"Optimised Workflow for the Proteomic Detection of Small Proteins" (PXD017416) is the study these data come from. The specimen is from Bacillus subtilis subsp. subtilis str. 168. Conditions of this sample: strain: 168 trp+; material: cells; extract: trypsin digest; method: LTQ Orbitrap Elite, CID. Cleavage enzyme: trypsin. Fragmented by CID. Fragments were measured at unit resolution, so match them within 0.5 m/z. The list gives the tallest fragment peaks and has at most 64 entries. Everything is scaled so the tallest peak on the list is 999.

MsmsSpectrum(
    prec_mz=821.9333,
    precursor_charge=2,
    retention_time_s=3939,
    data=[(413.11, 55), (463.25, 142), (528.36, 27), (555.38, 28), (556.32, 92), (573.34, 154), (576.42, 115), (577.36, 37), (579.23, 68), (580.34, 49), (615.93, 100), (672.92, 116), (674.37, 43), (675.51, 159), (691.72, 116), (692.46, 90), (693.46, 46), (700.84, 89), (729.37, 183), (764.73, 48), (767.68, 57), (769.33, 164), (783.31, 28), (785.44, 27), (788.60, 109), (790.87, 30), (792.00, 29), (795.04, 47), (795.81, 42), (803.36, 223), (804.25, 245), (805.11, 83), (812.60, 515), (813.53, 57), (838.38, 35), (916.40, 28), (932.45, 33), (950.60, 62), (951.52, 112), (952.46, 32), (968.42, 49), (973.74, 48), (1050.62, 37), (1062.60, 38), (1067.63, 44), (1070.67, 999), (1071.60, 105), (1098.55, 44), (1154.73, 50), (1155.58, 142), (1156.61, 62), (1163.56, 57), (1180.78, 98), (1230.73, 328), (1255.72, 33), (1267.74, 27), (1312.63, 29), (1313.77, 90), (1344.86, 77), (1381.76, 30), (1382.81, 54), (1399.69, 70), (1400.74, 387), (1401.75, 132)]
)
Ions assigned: 463.25 y5 | 576.42 y6 | 675.51 y7 | 788.60 y8 | 973.74 y10 | 1070.67 y11 | 1230.73 y12 | 615.93 y12(2+) | 1344.86 y13 | 672.92 y13(2+) | 729.37 y14(2+) | 573.34 b5 | 968.42 b9 | 1067.63 b10 | 1180.78 b11 | 1267.74 b12 | 555.38 b5-H2O | 556.32 b5-NH3 | 838.38 b8-NH3 | 950.60 b9-H2O | 951.52 b9-NH3 | 1050.62 b10-NH3 | 812.60 precursor-H2O(2+) | 577.36 y6 M+1 | 952.46 b9-NH3 M+1 | 1071.60 y11 M+1
Proposed peptide: ANLNC[+57.0215]PGQIVISGTAK (confidence 99%)
Mods: carbamidomethylation on C5 | Formula: C69H119N21O23S | Monoisotopic mass: 1641.8508 Da | Share of listed intensity explained: 56% | Source protein: Malonyl CoA-acyl carrier protein transacylase (fabD, P71019) | Position in protein: 159-174 | Observed mass: 1641.852 Da | Cleavage: one end was not made by the enzyme | Residues the ladder does not order: A1-N2, G7-Q8, G13-K16